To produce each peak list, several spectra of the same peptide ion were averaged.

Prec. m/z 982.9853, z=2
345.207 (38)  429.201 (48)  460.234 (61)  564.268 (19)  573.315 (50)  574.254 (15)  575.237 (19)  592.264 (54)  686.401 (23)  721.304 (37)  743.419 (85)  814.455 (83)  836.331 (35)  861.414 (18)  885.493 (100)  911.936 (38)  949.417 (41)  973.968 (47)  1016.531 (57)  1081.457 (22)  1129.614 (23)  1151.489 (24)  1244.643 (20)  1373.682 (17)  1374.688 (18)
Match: AATGQYEDLMAAGIIDPTK, 99%
Modifications: none | Theoretical neutral mass: 1963.9561 Da | Backbone bonds with an ion: 14 of 18
Peak identities: 885.493 = y9, 743.419 = y7, 814.455 = y8, 460.234 = y4, 1016.531 = y10, 592.264 = b6, 573.315 = y5, 429.201 = b5, 973.968 = precursor-H2O++, 949.417 = b9, 345.207 = y3, 911.936 = y17++, 721.304 = b7, 836.331 = b8, 1151.489 = b11, 1129.614 = y11, 686.401 = y6, 1244.643 = y12, 564.268 = a6, 575.237 = b6-NH3, 861.414 = y16++, 1374.688 = y13 isotope, 1373.682 = y13, 574.254 = b6-H2O

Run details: Species of origin: Zea mays. The experiment used CID for fragmentation.